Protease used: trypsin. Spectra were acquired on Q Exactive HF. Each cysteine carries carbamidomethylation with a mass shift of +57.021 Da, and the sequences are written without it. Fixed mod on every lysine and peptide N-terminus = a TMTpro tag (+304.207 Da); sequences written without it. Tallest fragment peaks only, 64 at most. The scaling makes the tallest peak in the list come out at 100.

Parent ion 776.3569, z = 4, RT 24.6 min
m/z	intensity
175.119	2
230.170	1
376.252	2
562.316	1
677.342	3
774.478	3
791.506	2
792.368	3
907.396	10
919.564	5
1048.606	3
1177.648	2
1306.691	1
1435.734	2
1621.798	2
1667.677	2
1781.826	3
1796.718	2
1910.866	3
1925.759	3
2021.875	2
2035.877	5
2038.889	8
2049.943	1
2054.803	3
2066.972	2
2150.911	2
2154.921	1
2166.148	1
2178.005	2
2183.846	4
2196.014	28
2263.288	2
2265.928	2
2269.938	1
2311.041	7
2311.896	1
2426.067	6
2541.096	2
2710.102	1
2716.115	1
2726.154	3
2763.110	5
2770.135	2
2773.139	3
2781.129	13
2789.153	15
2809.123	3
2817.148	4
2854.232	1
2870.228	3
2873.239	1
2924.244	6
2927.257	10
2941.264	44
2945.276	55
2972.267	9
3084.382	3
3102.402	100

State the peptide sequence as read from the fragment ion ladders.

Converting the precursor at m/z 776.3569 (4+) to neutral mass gives 3101.398 Da.

y ladder as read from the C-terminus, with water plus a proton (19.018) as the base:
y1 175.119: +156.101 = R
y 791.506: +616.387 = a gap, left open
y 919.564: +128.058 = Q
y 1048.606: +129.042 = E
y 1177.648: +129.042 = E
y 1306.691: +129.043 = E
y 1435.734: +129.043 = E
y 1621.798: +186.064 = a mass that would fit W, or A + D, or E + G
y 1781.826: +160.028 = C(+57.02)
y 1910.866: +129.040 = E
y 2066.972: +156.106 = R
y 2196.014: +129.042 = E
y 2311.041: +115.027 = D
y 2426.067: +115.026 = D
y 2541.096: +115.029 = D
How far from the last y ion to MH+? 561.31 = a mass that would fit A + W, or C(+57.02) + P, or E + Q, after taking off the terminal +304.21

Reading from the N-terminal end, the b series starts at a proton (1.007):
b1 376.252: +375.245 = A with the terminal +304.21
b 562.316: +186.064 = a mass that would fit W, or A + D, or E + G
b 677.342: +115.026 = D
b 792.368: +115.026 = D
b 907.396: +115.028 = D
b 1667.677: +760.281 = a gap, left open
b 1796.718: +129.041 = E
b 1925.759: +129.041 = E
b 2054.803: +129.044 = E
b 2183.846: +129.043 = E
b 2311.896: +128.050 = Q

Combined: A{186.064}DDDEREC{186.064}EEEEQ{616.387}R. These steps give only the mass of each gap.

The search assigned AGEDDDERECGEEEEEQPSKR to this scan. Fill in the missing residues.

Gap 186.064 -> GE (186.064)
Gap 186.064 -> GE (186.064)
Gap 616.387 -> PSK[TMTpro] (616.387)
The peptide's calculated mass is 3101.398 Da.

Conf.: 0.99
Interpreted peaks: 3102.402 (precursor), 2196.014 (y15), 907.396 (b6), 2311.041 (y16), 2426.067 (y17), 919.564 (y5), 2183.846 (b16), 2054.803 (b15), 1910.866 (y13), 792.368 (b5), 1048.606 (y6), 1925.759 (b14), 774.478 (y4-NH3), 677.342 (b4), 1781.826 (y12), 2178.005 (y15-H2O), 1796.718 (b13), 2066.972 (y14), 1621.798 (y11), 1177.648 (y7), 175.119 (y1), 1667.677 (b12), 791.506 (y4), 1435.734 (y9), 2541.096 (y18), 376.252 (b1), 1306.691 (y8), 2311.896 (b17), 2049.943 (y14-NH3), 562.316 (b3)